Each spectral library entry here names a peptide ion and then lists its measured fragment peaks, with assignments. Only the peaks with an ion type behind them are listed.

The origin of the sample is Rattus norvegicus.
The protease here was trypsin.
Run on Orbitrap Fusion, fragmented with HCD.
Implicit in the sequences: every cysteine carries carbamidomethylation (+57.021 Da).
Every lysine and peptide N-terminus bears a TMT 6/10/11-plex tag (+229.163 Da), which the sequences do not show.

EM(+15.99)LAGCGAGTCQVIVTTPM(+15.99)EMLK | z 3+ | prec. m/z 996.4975
133.043/0.09 = imm(C(cam))
230.170/1.00 = intact tag
289.097/0.32 = AGC internal
359.213/0.08 = b1+
376.277/0.57 = y1+
442.252/0.06 = b2-CH4SO+
489.360/0.19 = y2+
506.249/0.09 = b2+
555.334/0.08 = b3-CH4SO+
619.333/0.23 = b3+
620.402/0.12 = y3+
683.393/0.09 = b5-CH4SO+
690.370/0.25 = b4+
747.392/0.18 = b5+
843.428/0.08 = b6-CH4SO+
900.443/0.12 = b7-CH4SO+
907.422/0.14 = b6+
929.534/0.44 = y6-CH4SO+
964.444/0.22 = b7+
971.481/0.13 = b8-CH4SO+
1028.505/0.07 = b9-CH4SO+
1035.481/0.23 = b8+
1092.507/0.08 = b9+
1131.629/0.11 = y8-CH4SO+
Confidence: fairly confident, 95%

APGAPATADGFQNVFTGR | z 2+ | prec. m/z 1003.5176
120.080/0.11 = imm(F)
141.102/0.07 = AP-CO internal
155.081/0.12 = PG internal
158.092/0.06 = y1-NH3+
169.097/0.06 = AP internal
175.119/0.10 = y1+
215.114/0.03 = y2-NH3+
226.118/0.14 = PGA internal
230.170/1.00 = intact tag
232.140/0.05 = y2+
243.109/0.06 = QN internal
252.134/0.09 = PAT-H2O internal
270.145/0.06 = PAT internal
273.212/0.41 = a1+
276.134/0.04 = FQ internal
297.155/0.04 = GAPA internal
301.207/0.36 = b1+
316.162/0.04 = y3-NH3+
323.171/0.08 = PGAP internal
333.188/0.04 = y3+
341.182/0.03 = APAT internal
342.177/0.03 = QNV internal
394.209/0.04 = PGAPA internal
398.260/0.03 = b2+
427.286/0.03 = a3+
447.199/0.03 = GFQN internal
455.282/0.14 = b3+
456.209/0.10 = PATAD internal
463.230/0.03 = y4-NH3+
480.256/0.07 = y4+
495.256/0.03 = PGAPAT internal
498.324/0.17 = a4+
526.319/0.20 = b4+
579.325/0.05 = y5+
676.342/0.05 = y6-NH3+
693.369/0.04 = y6+
694.409/0.05 = b6+
821.427/0.03 = y7+
968.495/0.03 = y8+
1025.516/0.41 = y9+
1038.542/0.03 = b10+
1140.543/0.05 = y10+
1211.578/0.04 = y11+
1312.629/0.04 = y12+
1480.718/0.05 = y14+
Confidence: confident, 99%

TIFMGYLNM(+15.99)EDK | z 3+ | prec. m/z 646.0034
120.081/0.14 = imm(F)
136.076/0.49 = imm(Y)
230.170/0.75 = intact tag
331.218/0.37 = b1+
376.276/0.67 = y1+
416.308/0.07 = a2+
444.303/0.32 = b2+
491.303/0.40 = y2+
563.376/0.08 = a3+
591.371/0.53 = b3+
602.336/0.12 = y3-H2O+
620.346/0.30 = y3+
694.417/0.06 = a4+
703.384/0.13 = y4-CH4SO+
722.412/0.28 = b4+
779.433/1.00 = b5+
817.425/0.13 = y5-CH4SO+
914.502/0.35 = a6+
942.497/0.41 = b6+
1055.580/0.05 = b7+
Confidence: confident, 99%

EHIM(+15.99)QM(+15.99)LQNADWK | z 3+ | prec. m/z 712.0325
159.091/0.05 = imm(W)
230.170/0.46 = intact tag
242.150/0.03 = LQ internal
248.639/0.05 = b2++
276.101/0.07 = M(+15.99)Q internal
305.182/0.17 = b3++
331.218/0.08 = a1+
359.213/0.25 = b1+
376.276/0.36 = y1+
378.700/0.50 = b4++
389.185/0.03 = IM(+15.99)Q internal
423.136/0.03 = M(+15.99)QM(+15.99) internal
442.729/0.48 = b5++
468.277/0.21 = a2+
496.272/1.00 = b2+
507.733/0.03 = b6-NH3++
516.246/0.10 = b6++
562.355/0.62 = y2+
581.361/0.15 = a3+
609.356/0.38 = b3+
677.382/0.17 = y3+
692.393/0.16 = b4-CH4SO+
748.419/0.12 = y4+
756.391/0.11 = b4+
820.452/0.08 = b5-CH4SO+
845.434/0.03 = y5-NH3+
862.461/0.14 = y5+
884.451/0.03 = b5+
967.487/0.04 = b6-CH4SO+
973.494/0.06 = y6-NH3+
990.519/0.04 = y6+
Confidence: confident, 99%

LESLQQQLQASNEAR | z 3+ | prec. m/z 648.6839
158.092/0.10 = y1-NH3+
175.119/0.27 = y1+
202.082/0.04 = SN internal
229.130/0.05 = y2-NH3+
230.170/0.49 = intact tag
242.150/0.09 = LQ internal
246.156/0.28 = y2+
257.124/0.08 = QQ internal
315.260/0.08 = a1+
331.125/0.05 = SNE internal
343.255/0.17 = b1+
375.199/0.04 = y3+
444.302/0.07 = a2+
472.215/0.05 = y4-NH3+
472.297/0.39 = b2+
489.242/0.06 = y4+
531.335/0.15 = a3+
541.319/0.26 = b3-H2O+
559.330/1.00 = b3+
576.274/0.18 = y5+
644.419/0.25 = a4+
654.403/0.12 = b4-H2O+
672.414/0.59 = b4+
727.875/0.13 = y13-H2O++
757.359/0.06 = y7-H2O+
758.344/0.14 = y7-NH3+
772.477/0.11 = a5+
775.369/0.34 = y7+
800.472/0.39 = b5+
888.453/0.23 = y8+
928.530/0.13 = b6+
999.487/0.04 = y9-NH3+
1016.511/0.07 = y9+
1056.588/0.04 = b7+
Confidence: confident, 99%